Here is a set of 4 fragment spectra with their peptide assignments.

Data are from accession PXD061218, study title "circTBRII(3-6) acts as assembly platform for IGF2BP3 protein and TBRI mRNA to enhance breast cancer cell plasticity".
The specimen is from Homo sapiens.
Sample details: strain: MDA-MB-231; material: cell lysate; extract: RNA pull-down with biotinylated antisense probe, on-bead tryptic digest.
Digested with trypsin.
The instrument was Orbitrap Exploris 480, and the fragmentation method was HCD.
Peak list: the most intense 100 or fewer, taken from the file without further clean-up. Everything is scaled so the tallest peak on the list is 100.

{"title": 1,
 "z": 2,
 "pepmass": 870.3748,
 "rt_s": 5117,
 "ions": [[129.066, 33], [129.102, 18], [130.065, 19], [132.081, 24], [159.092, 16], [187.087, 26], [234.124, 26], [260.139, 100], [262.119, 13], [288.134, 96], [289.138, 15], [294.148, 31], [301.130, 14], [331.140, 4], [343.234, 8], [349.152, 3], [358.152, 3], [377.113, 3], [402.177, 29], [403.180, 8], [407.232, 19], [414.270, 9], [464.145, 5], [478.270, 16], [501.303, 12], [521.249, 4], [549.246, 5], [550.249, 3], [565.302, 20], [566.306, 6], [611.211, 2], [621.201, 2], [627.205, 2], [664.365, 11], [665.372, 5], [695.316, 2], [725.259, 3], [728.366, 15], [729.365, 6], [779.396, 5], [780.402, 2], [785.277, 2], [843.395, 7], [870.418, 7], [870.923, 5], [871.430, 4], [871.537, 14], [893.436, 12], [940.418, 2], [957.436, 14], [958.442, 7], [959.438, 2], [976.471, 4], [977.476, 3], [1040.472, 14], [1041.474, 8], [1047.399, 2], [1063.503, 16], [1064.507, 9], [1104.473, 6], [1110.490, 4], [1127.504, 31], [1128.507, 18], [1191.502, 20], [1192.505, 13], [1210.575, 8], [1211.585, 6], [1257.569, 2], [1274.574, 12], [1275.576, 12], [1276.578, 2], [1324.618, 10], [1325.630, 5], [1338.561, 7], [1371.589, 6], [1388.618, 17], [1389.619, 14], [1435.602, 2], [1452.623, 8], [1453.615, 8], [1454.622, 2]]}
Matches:
* TWNFSM[+15.9949]NDYSALM[+15.9949]K	99%
Identified fragments:
- 129.102: y1-H2O
- 159.092: W immonium
- 234.124: int NF-CO
- 260.139: a2
- 262.119: int NF
- 288.134: b2
- 289.138: b2 13C
- 294.148: y2
- 301.130: int WN
- 331.140: int NFS-H2O
- 343.234: y3-CH4SO
- 349.152: int NFS
- 377.113: int M[+15.9949]ND
- 402.177: b3
- 403.180: b3 13C
- 407.232: y3
- 414.270: y4-CH4SO
- 464.145: int SM[+15.9949]ND
- 478.270: y4
- 501.303: y5-CH4SO
- 521.249: a4
- 549.246: b4
- 550.249: b4 13C
- 565.302: y5
- 566.306: y5 13C
- 664.365: y6-CH4SO
- 665.372: y6-CH4SO 13C
- 728.366: y6
- 729.365: y6 13C
- 779.396: y7-CH4SO
- 780.402: y7-CH4SO 13C
- 843.395: y7
- 893.436: y8-CH4SO
- 957.436: y8
- 958.442: y8 13C
- 959.438: y8 13C2
- 1040.472: y9-CH4SO
- 1041.474: y9-CH4SO 13C
- 1104.473: y9
- 1127.504: y10-CH4SO
- 1128.507: y10-CH4SO 13C
- 1191.502: y10
- 1192.505: y10 13C
- 1274.574: y11-CH4SO
- 1275.576: y11-CH4SO 13C
- 1276.578: y11-CH4SO 13C2
- 1338.561: y11
- 1388.618: y12-CH4SO
- 1389.619: y12-CH4SO 13C
- 1452.623: y12
- 1453.615: y12 13C
- 1454.622: y12 13C2

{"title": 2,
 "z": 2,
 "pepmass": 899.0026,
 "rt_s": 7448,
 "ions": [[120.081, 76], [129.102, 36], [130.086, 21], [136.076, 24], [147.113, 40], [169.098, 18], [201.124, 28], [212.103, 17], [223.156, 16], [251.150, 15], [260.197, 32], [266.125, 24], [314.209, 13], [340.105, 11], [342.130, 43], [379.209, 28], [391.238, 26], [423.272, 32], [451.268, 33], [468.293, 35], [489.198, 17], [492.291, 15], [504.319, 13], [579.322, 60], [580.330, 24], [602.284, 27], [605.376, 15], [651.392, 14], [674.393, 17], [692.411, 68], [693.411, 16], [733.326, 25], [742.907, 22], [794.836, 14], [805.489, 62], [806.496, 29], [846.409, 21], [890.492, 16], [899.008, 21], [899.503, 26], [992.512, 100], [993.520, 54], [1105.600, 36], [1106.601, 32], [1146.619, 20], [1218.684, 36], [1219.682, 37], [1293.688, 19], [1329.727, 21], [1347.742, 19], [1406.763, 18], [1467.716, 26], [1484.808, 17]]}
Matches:
* SLLHQLLPEDFLMLK	99%
Identified fragments:
- 120.081: F immonium
- 129.102: y1-H2O
- 130.086: y1-NH3
- 147.113: y1
- 201.124: b2
- 223.156: int LH-CO
- 251.150: int LH
- 260.197: y2
- 266.125: int HQ
- 314.209: b3
- 342.130: int PED
- 379.209: int LHQ
- 391.238: y3
- 423.272: a4
- 451.268: b4
- 489.198: int PEDF
- 492.291: int LLHQ
- 504.319: y4
- 579.322: b5
- 580.330: b5 13C
- 602.284: int PEDFL
- 651.392: y5
- 692.411: b6
- 693.411: b6 13C
- 733.326: int PEDFLM
- 805.489: b7
- 806.496: b7 13C
- 890.492: p-NH3^2+
- 899.008: p^2+
- 899.503: p^2+ 13C
- 992.512: y8
- 993.520: y8 13C
- 1105.600: y9
- 1106.601: y9 13C
- 1146.619: b10
- 1218.684: y10
- 1219.682: y10 13C
- 1293.688: b11
- 1329.727: y11-NH3
- 1406.763: b12

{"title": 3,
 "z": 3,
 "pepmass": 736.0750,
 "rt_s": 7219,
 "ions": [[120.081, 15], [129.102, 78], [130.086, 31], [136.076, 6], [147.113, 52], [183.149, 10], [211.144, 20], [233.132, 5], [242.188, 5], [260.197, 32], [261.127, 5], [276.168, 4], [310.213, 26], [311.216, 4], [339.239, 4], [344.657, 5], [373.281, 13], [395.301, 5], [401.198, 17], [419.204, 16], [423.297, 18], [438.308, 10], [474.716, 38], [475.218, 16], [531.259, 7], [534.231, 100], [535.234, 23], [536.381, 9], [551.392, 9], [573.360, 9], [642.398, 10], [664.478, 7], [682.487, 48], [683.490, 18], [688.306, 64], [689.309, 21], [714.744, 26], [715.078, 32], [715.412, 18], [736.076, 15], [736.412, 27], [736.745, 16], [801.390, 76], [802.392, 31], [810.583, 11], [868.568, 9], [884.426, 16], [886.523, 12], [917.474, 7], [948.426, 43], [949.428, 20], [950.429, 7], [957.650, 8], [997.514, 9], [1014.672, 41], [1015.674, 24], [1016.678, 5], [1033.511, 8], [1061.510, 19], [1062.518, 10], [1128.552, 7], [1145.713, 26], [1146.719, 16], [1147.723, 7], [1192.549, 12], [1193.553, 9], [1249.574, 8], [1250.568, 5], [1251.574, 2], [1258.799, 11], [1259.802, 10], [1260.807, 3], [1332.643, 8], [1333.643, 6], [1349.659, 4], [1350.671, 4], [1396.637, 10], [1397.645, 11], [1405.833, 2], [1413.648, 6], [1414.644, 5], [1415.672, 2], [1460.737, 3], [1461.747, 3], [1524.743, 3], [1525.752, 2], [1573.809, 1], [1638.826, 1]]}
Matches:
* RFDDPGLM[+15.9949]LMGFKPLVLLK	99%
Identified fragments:
- 120.081: F immonium
- 129.102: y1-H2O
- 130.086: y1-NH3
- 147.113: y1
- 183.149: int PL-CO
- 211.144: int PL
- 233.132: int LM[+15.9949]-CO
- 242.188: y2-H2O
- 260.197: y2
- 261.127: int LM[+15.9949]
- 310.213: int PLV
- 311.216: int PLV 13C
- 339.239: int KPL
- 344.657: b6^2+
- 373.281: y3
- 401.198: b7^2+
- 419.204: b3
- 423.297: int PLVL
- 438.308: int KPLV
- 474.716: b8^2+
- 475.218: b8^2+ 13C
- 531.259: b9^2+
- 534.231: b4
- 535.234: b4 13C
- 536.381: int PLVLL
- 573.360: y10^2+
- 682.487: y6
- 683.490: y6 13C
- 688.306: b6
- 689.309: b6 13C
- 714.744: p-CH4SO^3+
- 715.078: p-CH4SO^3+ 13C
- 715.412: p-CH4SO^3+ 13C2
- 736.076: p^3+
- 736.412: p^3+ 13C
- 736.745: p^3+ 13C2
- 801.390: b7
- 802.392: b7 13C
- 810.583: y7
- 884.426: b8-CH4SO
- 917.474: b16^2+
- 948.426: b8
- 949.428: b8 13C
- 950.429: b8 13C2
- 957.650: y8
- 997.514: b9-CH4SO
- 1014.672: y9
- 1015.674: y9 13C
- 1016.678: y9 13C2
- 1033.511: a9
- 1061.510: b9
- 1062.518: b9 13C
- 1128.552: b10-CH4SO
- 1145.713: y10
- 1146.719: y10 13C
- 1147.723: y10 13C2
- 1192.549: b10
- 1193.553: b10 13C
- 1249.574: b11
- 1250.568: b11 13C
- 1251.574: b11 13C2
- 1258.799: y11
- 1259.802: y11 13C
- 1260.807: y11 13C2
- 1332.643: b12-CH4SO
- 1333.643: b12-CH4SO 13C
- 1396.637: b12
- 1397.645: b12 13C
- 1405.833: y12
- 1460.737: b13-CH4SO
- 1461.747: b13-CH4SO 13C
- 1524.743: b13
- 1525.752: b13 13C

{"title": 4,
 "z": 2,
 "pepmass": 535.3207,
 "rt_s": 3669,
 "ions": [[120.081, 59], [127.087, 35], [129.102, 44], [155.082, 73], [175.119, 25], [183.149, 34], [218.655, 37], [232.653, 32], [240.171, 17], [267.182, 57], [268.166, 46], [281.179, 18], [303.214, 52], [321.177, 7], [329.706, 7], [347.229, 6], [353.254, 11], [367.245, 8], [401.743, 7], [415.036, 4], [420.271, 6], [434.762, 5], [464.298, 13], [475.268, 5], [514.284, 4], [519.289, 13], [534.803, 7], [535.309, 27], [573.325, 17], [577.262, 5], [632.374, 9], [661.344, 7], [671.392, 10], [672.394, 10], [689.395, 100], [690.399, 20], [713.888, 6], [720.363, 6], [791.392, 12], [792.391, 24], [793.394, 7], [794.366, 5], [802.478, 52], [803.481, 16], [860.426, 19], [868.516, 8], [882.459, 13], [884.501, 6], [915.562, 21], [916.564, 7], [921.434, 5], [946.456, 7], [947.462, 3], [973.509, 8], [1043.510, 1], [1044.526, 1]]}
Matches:
* GPLLGITDKR	99%
Identified fragments:
- 127.087: a2
- 155.082: b2
- 175.119: y1
- 240.171: a3
- 268.166: b3
- 303.214: y2
- 401.743: y7^2+
- 519.289: y4
- 632.374: y5
- 689.395: y6
- 690.399: y6 13C
- 802.478: y7
- 803.481: y7 13C
- 915.562: y8
- 916.564: y8 13C